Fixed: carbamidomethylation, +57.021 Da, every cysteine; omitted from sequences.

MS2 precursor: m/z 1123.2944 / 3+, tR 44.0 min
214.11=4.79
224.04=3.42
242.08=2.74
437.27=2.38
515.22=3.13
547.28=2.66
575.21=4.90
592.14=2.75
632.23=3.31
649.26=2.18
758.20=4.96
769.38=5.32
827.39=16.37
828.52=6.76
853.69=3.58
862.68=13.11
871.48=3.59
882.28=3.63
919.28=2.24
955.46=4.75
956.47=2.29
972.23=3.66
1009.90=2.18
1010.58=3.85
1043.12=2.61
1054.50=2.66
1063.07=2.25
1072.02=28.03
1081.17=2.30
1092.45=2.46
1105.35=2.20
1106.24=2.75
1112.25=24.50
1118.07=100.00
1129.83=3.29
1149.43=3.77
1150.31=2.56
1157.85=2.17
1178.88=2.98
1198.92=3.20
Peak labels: 827.39 [y8], 955.46 [y9], 1054.50 [y10], 1072.02 [y20(2+)], 1178.88 [y22(2+)], 242.08 [b2], 592.14 [b5], 649.26 [b6], 224.04 [b2-H2O], 632.23 [b6-NH3], 769.38 [b7-NH3], 882.28 [b8-NH3], 214.11 [a2], 862.68 [b16-NH3(2+) or y16-H2O(2+)], 1118.07 [parent-NH3(3+)], 828.52 [y8+i], 956.47 [y9+i]
Best hit: QLVNHGHILVDGSRVDIPSYLVKPGQTIGVR (strong, 90%)
PTMs: none
Error: +2.6 ppm
Matched intensity: 69%
Bond coverage: 8 of 30
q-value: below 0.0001
From protein: Small ribosomal subunit protein uS4 (rpsD, P21466)
Position in protein: 112-142
Taxon: Bacillus subtilis
Residues whose order the peaks leave open: Q1-L2, V3-H5, H7-L9, V10-D11, G12-L21, P24-R31

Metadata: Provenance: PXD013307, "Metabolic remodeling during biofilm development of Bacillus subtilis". This one is from Bacillus subtilis subsp. subtilis NCIB 3610 = ATCC 6051 = DSM 10. Sample details: strain: NCIB 3610; material: pellicle biofilm cells; time: 28 h. The proteins were cleaved with trypsin. Fragmentation by HCD. Fragment tolerance: 0.5 m/z.